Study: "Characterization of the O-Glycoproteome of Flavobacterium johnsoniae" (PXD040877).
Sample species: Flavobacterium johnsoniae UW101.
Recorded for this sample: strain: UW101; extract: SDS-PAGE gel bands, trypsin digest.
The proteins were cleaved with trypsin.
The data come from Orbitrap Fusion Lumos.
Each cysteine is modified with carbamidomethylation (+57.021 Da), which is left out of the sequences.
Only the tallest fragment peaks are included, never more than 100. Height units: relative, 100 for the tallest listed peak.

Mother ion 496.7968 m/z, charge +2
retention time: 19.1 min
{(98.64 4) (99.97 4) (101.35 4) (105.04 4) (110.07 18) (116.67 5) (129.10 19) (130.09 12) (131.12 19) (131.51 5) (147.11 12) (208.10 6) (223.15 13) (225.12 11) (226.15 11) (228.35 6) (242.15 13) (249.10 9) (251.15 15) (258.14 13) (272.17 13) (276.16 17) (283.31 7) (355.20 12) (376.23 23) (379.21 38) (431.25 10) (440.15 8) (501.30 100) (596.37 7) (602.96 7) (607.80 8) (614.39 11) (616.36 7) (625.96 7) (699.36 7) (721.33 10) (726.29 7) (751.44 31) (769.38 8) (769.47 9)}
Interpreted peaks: 501.30 is y4 | 379.21 is b3 | 751.44 is y6 | 376.23 is y6(2+) | 129.10 is y1-H2O | 110.07 is H immonium | 276.16 is y2 | 251.15 is HI internal | 223.15 is HI-CO internal | 258.14 is y2-H2O | 242.15 is b2 | 147.11 is y1 | 130.09 is y1-NH3 | 355.20 is PKE internal | 614.39 is y5 | 226.15 is PK internal | 225.12 is b2-NH3 | 431.25 is y7-H2O(2+) | 596.37 is y5-H2O
Peptide matches:
1) LQHIPKEK 0.99
PTMs: none; Precursor mass error: -2.4 ppm; Bond coverage: 5 of 7; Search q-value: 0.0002; Stretches of unproven order: L1-Q2, P5-K6